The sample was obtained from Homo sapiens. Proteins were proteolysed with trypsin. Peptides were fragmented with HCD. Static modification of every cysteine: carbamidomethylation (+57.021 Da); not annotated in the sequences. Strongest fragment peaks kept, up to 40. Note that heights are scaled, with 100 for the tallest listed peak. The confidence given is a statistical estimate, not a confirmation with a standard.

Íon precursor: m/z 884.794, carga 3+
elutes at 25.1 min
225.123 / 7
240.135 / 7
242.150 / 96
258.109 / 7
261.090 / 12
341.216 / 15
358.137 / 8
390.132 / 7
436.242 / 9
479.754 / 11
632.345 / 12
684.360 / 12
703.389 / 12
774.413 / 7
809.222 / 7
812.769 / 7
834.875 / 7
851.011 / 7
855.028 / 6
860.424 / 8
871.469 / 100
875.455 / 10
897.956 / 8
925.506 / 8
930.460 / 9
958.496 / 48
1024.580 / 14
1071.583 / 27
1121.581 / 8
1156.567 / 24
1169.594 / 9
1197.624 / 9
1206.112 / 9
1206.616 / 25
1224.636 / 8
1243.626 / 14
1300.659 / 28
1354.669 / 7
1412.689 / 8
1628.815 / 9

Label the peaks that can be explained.
b2-NH3 (225.123), internal PAA (240.135), b2 (242.150), internal QE (258.109), b3 (341.216), internal QGGD (358.137), y8++ (436.242), y9++ (479.754), y5 (632.345), y6 (703.389), y7 (774.413), y8 (871.469), b8 (925.506), y9 (958.496), b9 (1024.580), y10 (1071.583), y22++ (1156.567), y11-NH3 (1169.594), y23-NH3++ (1197.624), y23++ (1206.112), b11 (1224.636), y12 (1243.626), y13 (1300.659), y16 (1628.815)

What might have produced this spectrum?
IQVAQEKQVAEQGGDLSPAANRSQK (prob. 99%)

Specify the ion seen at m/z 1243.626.
m/z 1243.626 is assigned as y12, that is, the last 12 residues (GDLSPAANRSQK), charge 1+.